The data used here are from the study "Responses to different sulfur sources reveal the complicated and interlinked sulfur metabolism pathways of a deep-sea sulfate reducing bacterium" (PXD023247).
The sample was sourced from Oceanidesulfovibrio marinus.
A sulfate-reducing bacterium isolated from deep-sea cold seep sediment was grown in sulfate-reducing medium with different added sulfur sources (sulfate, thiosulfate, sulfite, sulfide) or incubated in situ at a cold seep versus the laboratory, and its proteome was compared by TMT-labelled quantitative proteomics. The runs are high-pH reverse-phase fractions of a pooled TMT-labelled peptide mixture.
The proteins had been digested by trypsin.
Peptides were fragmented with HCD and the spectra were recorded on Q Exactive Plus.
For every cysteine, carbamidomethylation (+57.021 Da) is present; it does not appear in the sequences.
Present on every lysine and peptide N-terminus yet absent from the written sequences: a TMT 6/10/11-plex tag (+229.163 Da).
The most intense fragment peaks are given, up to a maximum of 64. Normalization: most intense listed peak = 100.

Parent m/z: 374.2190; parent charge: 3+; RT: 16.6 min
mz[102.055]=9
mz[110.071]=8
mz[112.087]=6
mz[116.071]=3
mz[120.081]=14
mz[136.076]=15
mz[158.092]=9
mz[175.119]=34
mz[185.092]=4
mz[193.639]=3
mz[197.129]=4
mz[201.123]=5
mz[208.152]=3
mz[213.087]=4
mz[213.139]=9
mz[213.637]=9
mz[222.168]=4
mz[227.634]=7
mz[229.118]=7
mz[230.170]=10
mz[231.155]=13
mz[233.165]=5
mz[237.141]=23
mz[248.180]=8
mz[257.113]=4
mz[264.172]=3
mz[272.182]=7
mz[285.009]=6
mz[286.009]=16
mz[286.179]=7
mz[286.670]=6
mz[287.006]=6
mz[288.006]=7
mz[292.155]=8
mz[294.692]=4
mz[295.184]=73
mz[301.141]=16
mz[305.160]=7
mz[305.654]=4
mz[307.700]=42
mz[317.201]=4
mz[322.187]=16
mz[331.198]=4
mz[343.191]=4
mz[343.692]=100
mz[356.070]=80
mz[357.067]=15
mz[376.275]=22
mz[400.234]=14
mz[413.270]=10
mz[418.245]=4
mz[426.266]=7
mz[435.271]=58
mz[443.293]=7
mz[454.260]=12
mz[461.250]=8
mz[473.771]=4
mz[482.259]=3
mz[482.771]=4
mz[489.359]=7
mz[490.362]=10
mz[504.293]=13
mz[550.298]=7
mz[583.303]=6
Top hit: RGQN(deam)LFR 99%
Theoretical neutral mass: 1119.6352 Da
Intensity explained: 37%
Cleavages seen: 6 of 6
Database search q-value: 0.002
Taxon: Oceanidesulfovibrio marinus
Precursor neutral mass: 1119.635 Da
Fragment assignments: immonium R-NH3 112.087, immonium F 120.081, y(1)-NH3 158.092, y(1) 175.119, b(1)^2 193.639, b(2)-NH3^2 213.637, tag ion 230.170, b(3)^2 286.179, y(2)-NH3 305.160, y(2) 322.187, b(4)^2 343.692, b(5)^2 400.234, y(3)-NH3 418.245, b(2)-NH3 426.266, y(3) 435.271, b(2) 443.293, b(6)^2 473.771, y(4) 550.298